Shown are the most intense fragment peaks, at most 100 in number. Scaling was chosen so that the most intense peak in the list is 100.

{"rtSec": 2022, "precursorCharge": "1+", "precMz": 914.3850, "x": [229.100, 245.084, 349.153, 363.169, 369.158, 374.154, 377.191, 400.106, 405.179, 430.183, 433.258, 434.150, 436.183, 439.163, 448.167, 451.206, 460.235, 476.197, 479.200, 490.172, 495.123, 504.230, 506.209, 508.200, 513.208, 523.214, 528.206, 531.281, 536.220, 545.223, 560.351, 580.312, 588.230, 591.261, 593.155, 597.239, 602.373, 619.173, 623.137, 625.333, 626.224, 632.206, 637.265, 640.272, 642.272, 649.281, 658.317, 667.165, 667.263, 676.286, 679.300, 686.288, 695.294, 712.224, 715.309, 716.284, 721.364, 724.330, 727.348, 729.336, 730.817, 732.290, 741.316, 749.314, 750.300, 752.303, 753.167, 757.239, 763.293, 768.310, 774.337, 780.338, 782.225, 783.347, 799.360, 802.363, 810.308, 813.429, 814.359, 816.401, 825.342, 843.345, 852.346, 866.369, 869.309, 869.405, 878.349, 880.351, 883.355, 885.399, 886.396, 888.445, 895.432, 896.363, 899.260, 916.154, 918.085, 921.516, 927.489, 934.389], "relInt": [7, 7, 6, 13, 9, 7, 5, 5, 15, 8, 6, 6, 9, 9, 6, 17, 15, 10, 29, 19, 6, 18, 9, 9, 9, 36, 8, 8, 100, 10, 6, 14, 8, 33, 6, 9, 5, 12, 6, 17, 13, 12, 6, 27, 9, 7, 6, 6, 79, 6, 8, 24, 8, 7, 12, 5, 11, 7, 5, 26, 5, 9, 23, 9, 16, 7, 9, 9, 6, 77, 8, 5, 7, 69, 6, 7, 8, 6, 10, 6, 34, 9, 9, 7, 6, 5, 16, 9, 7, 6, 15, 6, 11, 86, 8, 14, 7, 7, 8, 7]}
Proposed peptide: MPYSGMTGA, probability 0.99
Mods: none
Molecular formula: C38H59N9O13S2
Theoretical neutral mass: 913.3674 Da
Bond coverage: 8 of 8
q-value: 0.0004
Protein: Tyrosine-protein kinase FRK (FRK, P42685)
Location: 432-440
Neutral mass: 913.378 Da
Order not fixed by the main ion series: none
Annotation:
- 229.100: b2
- 405.179: int. PYSG
- 436.183: y5
- 439.163: int. YSGM
- 451.206: a4
- 479.200: b4
- 523.214: y6
- 536.220: b5
- 637.265: int. PYSGMT
- 667.263: b6
- 686.288: y7
- 750.300: b7-H2O
- 768.310: b7
- 783.347: y8
- 825.342: b8
- 896.363: parent-H2O

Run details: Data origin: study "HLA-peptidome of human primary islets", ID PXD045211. The sample was taken from Homo sapiens. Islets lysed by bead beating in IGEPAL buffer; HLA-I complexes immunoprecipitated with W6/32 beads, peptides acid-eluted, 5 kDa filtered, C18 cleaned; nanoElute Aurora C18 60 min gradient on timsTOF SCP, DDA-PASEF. Recorded for this sample: material: pancreatic islets; clinical group: non-diabetic donor; treatment: none (untreated); extract: HLA class I-bound peptides (W6/32 immunoprecipitation). No protease was added before measurement. These spectra were measured on timsTOF SCP.